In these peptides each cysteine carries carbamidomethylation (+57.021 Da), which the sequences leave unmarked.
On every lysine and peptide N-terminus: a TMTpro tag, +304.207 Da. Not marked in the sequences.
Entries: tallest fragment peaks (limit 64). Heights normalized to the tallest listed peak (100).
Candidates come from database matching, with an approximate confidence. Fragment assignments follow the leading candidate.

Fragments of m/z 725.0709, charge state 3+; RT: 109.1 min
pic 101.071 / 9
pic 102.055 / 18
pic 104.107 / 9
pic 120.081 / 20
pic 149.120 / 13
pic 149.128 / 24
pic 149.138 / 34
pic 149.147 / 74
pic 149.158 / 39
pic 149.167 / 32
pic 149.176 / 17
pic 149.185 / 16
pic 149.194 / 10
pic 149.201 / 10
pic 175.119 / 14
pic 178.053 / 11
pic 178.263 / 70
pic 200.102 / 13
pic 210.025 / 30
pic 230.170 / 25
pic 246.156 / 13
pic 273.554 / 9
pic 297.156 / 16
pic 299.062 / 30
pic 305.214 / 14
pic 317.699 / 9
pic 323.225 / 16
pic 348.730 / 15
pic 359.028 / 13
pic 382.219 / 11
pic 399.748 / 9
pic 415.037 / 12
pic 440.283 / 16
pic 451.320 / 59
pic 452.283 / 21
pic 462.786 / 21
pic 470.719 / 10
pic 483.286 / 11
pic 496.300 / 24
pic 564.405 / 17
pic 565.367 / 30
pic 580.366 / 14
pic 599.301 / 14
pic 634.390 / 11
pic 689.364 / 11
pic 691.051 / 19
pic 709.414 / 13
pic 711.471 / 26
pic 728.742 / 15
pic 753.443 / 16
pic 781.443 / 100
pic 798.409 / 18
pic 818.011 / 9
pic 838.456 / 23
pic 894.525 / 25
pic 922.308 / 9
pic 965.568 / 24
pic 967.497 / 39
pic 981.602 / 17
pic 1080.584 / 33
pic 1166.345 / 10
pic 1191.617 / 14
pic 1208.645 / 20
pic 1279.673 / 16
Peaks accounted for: imm(Q) (101.071); imm(E) (102.055); imm(F) (120.081); y1 (175.119); y2 (246.156); intact tag (305.214); b1 (452.283); y4 (496.300); b2 (565.367); b3-H2O (634.390); y6 (709.414); a4 (753.443); b4 (781.443); y7 (838.456); b5 (894.525); b6 (965.568); y8 (967.497); y9 (1080.584); y10-NH3 (1191.617); y10 (1208.645); y11 (1279.673)
Proposed peptide: FLSELAQLEENVHLAR, very strong
Matched intensity: 37%
Bond coverage: 12 of 15
Protein match: Myomesin 2 (Myom2, Q14BI5)
Precursor neutral mass: 2172.191 Da

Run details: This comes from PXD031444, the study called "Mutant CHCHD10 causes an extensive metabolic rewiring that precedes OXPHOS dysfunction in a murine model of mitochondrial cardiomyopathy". This sample is of Mus musculus origin. Experimental condition: material: heart. Digestion: trypsin. Spectra from Orbitrap Fusion Lumos, fragmentation method HCD.